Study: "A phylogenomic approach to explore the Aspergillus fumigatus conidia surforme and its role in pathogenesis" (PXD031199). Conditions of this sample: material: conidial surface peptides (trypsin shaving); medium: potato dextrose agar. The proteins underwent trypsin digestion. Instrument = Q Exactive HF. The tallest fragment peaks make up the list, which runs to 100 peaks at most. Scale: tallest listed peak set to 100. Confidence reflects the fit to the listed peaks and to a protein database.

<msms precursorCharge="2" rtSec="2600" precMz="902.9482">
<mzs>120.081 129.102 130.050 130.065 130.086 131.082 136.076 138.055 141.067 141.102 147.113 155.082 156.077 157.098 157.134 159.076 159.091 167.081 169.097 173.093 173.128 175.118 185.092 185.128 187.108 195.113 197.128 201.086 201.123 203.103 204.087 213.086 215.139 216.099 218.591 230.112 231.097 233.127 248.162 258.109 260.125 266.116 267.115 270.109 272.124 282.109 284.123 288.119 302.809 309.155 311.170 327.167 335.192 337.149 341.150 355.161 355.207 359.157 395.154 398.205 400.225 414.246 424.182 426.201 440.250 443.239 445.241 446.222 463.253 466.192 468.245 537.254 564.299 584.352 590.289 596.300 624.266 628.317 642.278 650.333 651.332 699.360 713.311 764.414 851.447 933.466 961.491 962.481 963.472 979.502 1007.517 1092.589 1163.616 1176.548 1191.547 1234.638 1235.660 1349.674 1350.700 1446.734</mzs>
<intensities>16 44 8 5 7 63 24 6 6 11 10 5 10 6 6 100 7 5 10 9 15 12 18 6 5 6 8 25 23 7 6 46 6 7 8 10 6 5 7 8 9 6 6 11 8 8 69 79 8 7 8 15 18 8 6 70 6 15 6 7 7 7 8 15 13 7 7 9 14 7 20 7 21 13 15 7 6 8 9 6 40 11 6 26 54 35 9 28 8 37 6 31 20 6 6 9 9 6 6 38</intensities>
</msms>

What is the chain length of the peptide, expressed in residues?
Its length is 18 residues.

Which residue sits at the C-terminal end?
It is lysine (K).

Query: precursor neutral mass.
(m/z − 1.00728) × 2 = 1803.882 Da.

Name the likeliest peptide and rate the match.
{"SAEAPDAAIQSLSTQSTK": "secure"}

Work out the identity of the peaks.
y1 +K 147.11 | y2 +T 248.16 | y3 +S 335.19 | y4 +Q 463.25 | y5 +T 564.30 | y6 +S 651.33 | y7 +L 764.41 | y8 +S 851.45 | y9 +Q 979.50 | y10 +I 1092.59 | y11 +A 1163.62 | y14 +PDA 1446.73 | b2 +SA 159.08 | b3 +E 288.12 | b4 +A 359.16 | b7 +PDA 642.28 | b8 +A 713.31 | y1-H2O 129.10 | y1-NH3 130.09 | y4-H2O 445.24 | y4-NH3 446.22 | y9-H2O 961.49 | y9-NH3 962.48 | b2-H2O 141.07 | b3-H2O 270.11 | b4-H2O 341.15 | b7-H2O 624.27 | a2 131.08 | a3 260.13 | AP-CO internal 141.10 | AI-CO internal 157.13 | AP internal 169.10 | AE-CO internal 173.09 | SL-CO internal 173.13 | PD-CO internal 185.09 | AI internal 185.13 | AE internal 201.09 | SL internal 201.12 | PD internal 213.09 | QS internal 216.10 | TQ internal 230.11 | DAA internal 258.11 | AEA internal 272.12 | APD internal 284.12 | APDA internal 355.16 | PDAAI internal 468.25 | PDAAIQ internal 596.30

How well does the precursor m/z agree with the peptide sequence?
The error is -1.8 ppm relative to the theoretical m/z of 902.9498.

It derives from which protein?
Proteinase inhibitor, propeptide (IFM46972_07055, A0A8H3RWV7, Aspergillus udagawae), residues 58 to 75; number of other genes with the same peptide: 1.